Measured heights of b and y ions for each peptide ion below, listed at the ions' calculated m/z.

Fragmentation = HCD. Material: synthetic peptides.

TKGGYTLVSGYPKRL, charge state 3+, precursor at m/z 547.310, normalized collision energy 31
230.15/25 <b2+>
257.18/11 <y4++>
287.17/2 <b3+>
288.20/2 <y2+>
338.71/3 <y5++>
361.20/2 <b7++>
367.22/4 <y6++>
410.74/19 <y7++>
416.30/2 <y3+>
454.25/2 <b9++>
460.27/9 <y8++>
507.26/3 <b5+>
513.35/39 <y4+>
516.81/5 <y9++>
567.34/9 <y10++>
608.30/10 <b6+>
648.87/3 <y11++>
676.41/6 <y5+>
677.38/7 <y12++>
705.89/100 <y13++>
721.39/22 <b7+>
733.44/23 <y6+>
769.94/3 <y14++>
820.47/62 <y7+>
919.54/18 <y8+>
964.51/3 <b10+>
1032.62/5 <y9+>
1133.67/1 <y10+>

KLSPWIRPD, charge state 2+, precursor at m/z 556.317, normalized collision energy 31
231.10/8 <y2+>
242.19/23 <b2+>
329.22/22 <b3+>
343.68/3 <y5++>
387.20/7 <y3+>
392.21/16 <y6++>
435.73/17 <y7++>
441.27/2 <b7++>
489.80/2 <b8++>
492.27/5 <y8++>
500.28/8 <y4+>
612.35/1 <b5+>
686.36/11 <y5+>
725.43/2 <b6+>
783.41/78 <y6+>
870.45/100 <y7+>
983.53/38 <y8+>

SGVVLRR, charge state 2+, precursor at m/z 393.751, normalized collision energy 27
145.06/17 <b2+>
175.12/100 <y1+>
244.13/61 <b3+>
272.19/22 <y4++>
321.72/21 <y5++>
331.22/8 <y2+>
343.20/16 <b4+>
350.23/28 <y6++>
444.30/29 <y3+>
456.28/4 <b5+>
543.37/35 <y4+>
612.38/46 <b6+>
642.44/16 <y5+>
699.46/47 <y6+>

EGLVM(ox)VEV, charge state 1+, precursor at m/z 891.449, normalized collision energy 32
187.07/39 <b2+>
300.16/92 <b3+>
399.22/52 <b4+>
493.23/46 <y4+>
546.26/100 <b5+>
592.30/11 <y5+>
645.33/31 <b6+>
774.37/20 <b7+>

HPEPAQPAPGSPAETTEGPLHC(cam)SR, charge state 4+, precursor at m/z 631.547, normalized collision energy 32
175.12/3 <y1+>
231.11/2 <b4++>
235.12/9 <b2+>
262.15/3 <y2+>
266.63/8 <b5++>
330.66/28 <b6++>
364.16/7 <b3+>
379.19/13 <b7++>
413.70/4 <y7++>
414.70/2 <b8++>
422.18/9 <y3+>
461.21/5 <b4+>
485.56/4 <y13+++>
514.57/1 <y14+++>
528.75/1 <y9++>
532.25/29 <b5+>
559.24/9 <y4+>
565.93/16 <y16+++>
579.27/5 <y10++>
589.61/2 <y17+++>
643.79/6 <y11++>
660.31/100 <b6+>
672.32/1 <y5+>
679.31/4 <y12++>
727.84/37 <y13++>
769.38/8 <y6+>
771.35/10 <y14++>
799.86/8 <y15++>
826.40/22 <y7+>
828.40/12 <b8+>
848.39/100 <y16++>
849.39/47 <b17++>
883.91/3 <y17++>
932.44/5 <y18++>
955.44/8 <y8+>
1056.49/9 <y9+>
1157.54/11 <y10+>
1286.58/5 <y11+>
1357.62/3 <y12+>
1454.67/4 <y13+>

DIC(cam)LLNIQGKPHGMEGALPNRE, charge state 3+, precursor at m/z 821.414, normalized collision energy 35
148.06/37 <y1+>
229.12/42 <b2+>
389.15/94 <b3+>
502.23/18 <b4+>
515.26/54 <y4+>
605.79/18 <y11++>
615.32/14 <b5+>
628.34/18 <y5+>
654.31/25 <y12++>
746.87/11 <y14++>
756.40/47 <y7+>
810.90/13 <y15++>
842.44/11 <b7+>
867.44/22 <y16++>
885.44/22 <y8+>
924.46/25 <y17++>
981.00/25 <y18++>
1073.50/56 <y10+>
1117.56/11 <y20++>
1307.62/100 <y12+>

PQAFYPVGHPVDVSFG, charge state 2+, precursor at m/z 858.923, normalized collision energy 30
223.11/12 <y2+>
226.12/100 <b2+>
297.16/82 <b3+>
310.14/5 <y3+>
444.22/36 <b4+>
499.25/9 <b9++>
597.31/5 <b11++>
607.29/18 <b5+>
654.82/17 <b12++>
704.34/8 <b6+>
720.36/25 <y7+>
747.87/3 <b14++>
803.41/5 <b7+>
821.41/3 <b15++>
857.42/5 <y8+>
860.43/4 <b8+>
914.44/11 <y9+>
997.49/16 <b9+>
1013.51/4 <y10+>
1094.54/2 <b10+>
1110.56/45 <y11+>
1193.61/2 <b11+>
1273.62/15 <y12+>
1308.64/4 <b12+>
1407.71/2 <b13+>
1420.69/7 <y13+>
1491.73/13 <y14+>
1494.74/1 <b14+>

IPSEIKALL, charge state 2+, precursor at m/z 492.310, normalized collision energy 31
132.10/16 <y1+>
211.14/8 <b2+>
245.19/6 <y2+>
334.70/2 <b6++>
370.22/14 <b7++>
426.76/6 <b8++>
427.22/10 <b4+>
435.77/100 <y8++>
444.32/10 <y4+>
540.30/2 <b5+>
557.40/7 <y5+>
668.40/3 <b6+>
686.44/7 <y6+>
739.43/25 <b7+>
773.48/26 <y7+>
852.52/16 <b8+>
870.53/21 <y8+>

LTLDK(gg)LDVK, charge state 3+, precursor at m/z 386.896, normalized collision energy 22
147.11/22 <y1+>
215.14/61 <b2+>
246.18/87 <y2+>
343.20/3 <b5++>
358.72/8 <y5++>
361.21/25 <y3+>
416.23/14 <y6++>
443.25/5 <b4+>
457.25/4 <b7++>
472.77/100 <y7++>
474.29/23 <y4+>
523.30/67 <y8++>
685.39/5 <b5+>
716.43/11 <y5+>
831.46/38 <y6+>
913.50/1 <b7+>
944.54/1 <y7+>

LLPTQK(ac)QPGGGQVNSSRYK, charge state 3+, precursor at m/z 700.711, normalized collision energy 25
227.18/3 <b2+>
625.32/100 <y12++>
689.35/1 <y13++>
774.40/3 <y14++>
838.43/2 <y15++>
888.95/2 <y16++>
937.48/31 <y17++>

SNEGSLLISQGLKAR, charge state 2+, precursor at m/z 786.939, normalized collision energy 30
175.12/8 <y1+>
202.08/22 <b2+>
246.16/12 <y2+>
331.12/9 <b3+>
374.25/11 <y3+>
388.15/5 <b4+>
475.18/8 <b5+>
487.34/3 <y4+>
493.31/5 <y9++>
544.36/19 <y5+>
549.85/6 <y10++>
588.26/9 <b6+>
593.37/6 <y11++>
621.88/20 <y12++>
672.42/16 <y6+>
686.40/20 <y13++>
701.35/12 <b7+>
743.42/6 <y14++>
759.45/100 <y7+>
814.43/5 <b8+>
872.53/92 <y8+>
985.62/70 <y9+>
1098.70/25 <y10+>
1185.73/12 <y11+>
1242.75/23 <y12+>
1371.80/8 <y13+>
1398.76/3 <b14+>

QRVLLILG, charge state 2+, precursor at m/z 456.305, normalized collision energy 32
189.12/60 <y2+>
249.16/3 <b4++>
285.17/5 <b2+>
302.21/6 <y3+>
305.71/2 <b5++>
384.24/4 <b3+>
497.32/31 <b4+>
610.40/100 <b5+>
723.49/53 <b6+>